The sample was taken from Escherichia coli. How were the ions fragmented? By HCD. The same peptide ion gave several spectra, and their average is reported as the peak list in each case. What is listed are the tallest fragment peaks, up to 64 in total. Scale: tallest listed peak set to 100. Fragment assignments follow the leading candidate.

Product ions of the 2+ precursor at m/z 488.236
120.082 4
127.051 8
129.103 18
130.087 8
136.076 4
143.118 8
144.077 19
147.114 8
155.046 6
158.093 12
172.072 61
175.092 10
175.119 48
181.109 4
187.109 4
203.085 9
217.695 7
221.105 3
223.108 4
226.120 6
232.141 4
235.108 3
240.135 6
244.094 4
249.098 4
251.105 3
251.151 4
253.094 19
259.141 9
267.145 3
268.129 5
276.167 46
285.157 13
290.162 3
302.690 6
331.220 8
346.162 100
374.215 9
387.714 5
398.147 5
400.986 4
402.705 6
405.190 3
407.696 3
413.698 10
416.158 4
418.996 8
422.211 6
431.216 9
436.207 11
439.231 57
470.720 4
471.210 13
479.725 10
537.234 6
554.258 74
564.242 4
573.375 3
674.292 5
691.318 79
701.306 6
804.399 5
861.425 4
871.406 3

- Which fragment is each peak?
  y1 = 175.12; y2 = 276.17; y3 = 439.23; y4 = 554.26; y5 = 691.32; y5++ = 346.16; y6 = 804.40; y6++ = 402.71; y7 = 861.43; y7++ = 431.22; b2 = 172.07; b3 = 285.16; b4 = 422.21; y1-NH3 = 158.09; y2-NH3 = 259.14; y5-NH3 = 674.29; b2-NH3 = 155.05; b3-H2O = 267.15; b3-NH3 = 268.13; b4-NH3 = 405.19; a2 = 144.08; precursor-NH3++ = 479.73; int. IH = 251.15; int. HD = 253.09; int. HDY = 416.16; imm Y = 136.08

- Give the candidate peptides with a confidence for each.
  NGIHDYTR (confidence 99%)

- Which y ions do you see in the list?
  y1, y2, y3, y4, y5, y6 and y7.

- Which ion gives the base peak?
  That peak, m/z 346.162, is y5++: the last 5 residues (HDYTR), charge 2+.

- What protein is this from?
  Cell division protein FtsB (ftsB, P0A6S5), residues 24 to 31.

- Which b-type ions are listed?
  b2, b3 and b4.